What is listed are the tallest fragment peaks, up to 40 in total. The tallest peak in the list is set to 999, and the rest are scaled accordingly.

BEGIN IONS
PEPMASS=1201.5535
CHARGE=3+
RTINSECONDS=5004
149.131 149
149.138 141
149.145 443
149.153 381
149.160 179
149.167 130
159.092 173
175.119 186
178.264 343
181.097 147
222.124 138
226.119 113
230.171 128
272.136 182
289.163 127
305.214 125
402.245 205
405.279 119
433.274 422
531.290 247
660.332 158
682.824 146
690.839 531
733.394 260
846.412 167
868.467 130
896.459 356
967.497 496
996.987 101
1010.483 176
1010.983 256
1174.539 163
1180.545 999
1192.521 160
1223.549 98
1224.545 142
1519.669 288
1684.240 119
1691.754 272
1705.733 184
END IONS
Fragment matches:
175.119: y1
289.163: y2
402.245: y3
531.290: y4
660.332: y5
846.412: y6
1192.521: y8
1519.669: y11
1705.733: y13
433.274: b1
733.394: b3
896.459: b4
967.497: b5
272.136: y2-NH3
405.279: a1
868.467: a4
226.119: int(PQ)
159.092: immonium W
305.214: cleaved tag
Suggested sequence: (+304.21)-QWNYAC(+57.02)M(+15.99)PTPQSLGEPTEC(+57.02)WWEEINR (90%)
PTMs: a TMTpro tag on the N-terminus, carbamidomethylation on C6, oxidation on M7 and carbamidomethylation on C19; Mass error: +10.0 ppm; Intensity explained: 44%; Precursor neutral mass: 3601.639 Da; Order taken from the database: W2-N3, C6-L13, G14-E15, P16-E18, C19-W20

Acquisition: Material from Mus musculus was analysed. Conditions of this sample: material: heart. Digested with trypsin. Note that the data were acquired on Orbitrap Fusion Lumos with HCD fragmentation.